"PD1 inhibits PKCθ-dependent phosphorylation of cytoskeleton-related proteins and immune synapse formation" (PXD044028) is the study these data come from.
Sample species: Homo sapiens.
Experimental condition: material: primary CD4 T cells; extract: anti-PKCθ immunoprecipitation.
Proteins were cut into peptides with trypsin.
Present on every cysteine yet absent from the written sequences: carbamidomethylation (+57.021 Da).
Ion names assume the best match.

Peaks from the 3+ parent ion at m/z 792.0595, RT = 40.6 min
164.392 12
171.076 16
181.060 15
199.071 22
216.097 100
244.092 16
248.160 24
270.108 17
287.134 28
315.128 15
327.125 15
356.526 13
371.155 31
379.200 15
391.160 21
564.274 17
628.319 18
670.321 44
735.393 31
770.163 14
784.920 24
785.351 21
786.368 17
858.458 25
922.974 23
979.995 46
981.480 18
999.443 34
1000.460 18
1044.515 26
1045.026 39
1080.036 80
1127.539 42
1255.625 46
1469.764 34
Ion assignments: y2 +TK = 248.160, y3 +M = 379.200, y6 +GAY = 670.321, y7 +D = 785.351, y9 +DV = 999.443, y10 +K = 1127.539, y10^2 = 564.274, y11 +K = 1255.625, y11^2 = 628.319, y13 +TI = 1469.764, y13^2 = 735.393, y14^2 +V = 784.920, y15^2 +F = 858.458, y16^2 +E = 922.974, y17^2 +N = 979.995, y18^2 +E = 1044.515, y19^2 +A = 1080.036, b2 +TN = 216.097, b3 +A = 287.134, b2-NH3 = 199.071, b3-NH3 = 270.108, int. EN = 244.092, int. NAE = 315.128, int. NEF = 391.160
Best hit: TNAENEFVTIKKDVDGAYMTK
Chance of being right: 99%
Other contenders: nothing close
Share of listed intensity explained: 79%; Bonds covered: 14 of 20; Protein: Keratin, type II cytoskeletal 1 (KRT1, P04264); Protein positions: 278-298; Species: Homo sapiens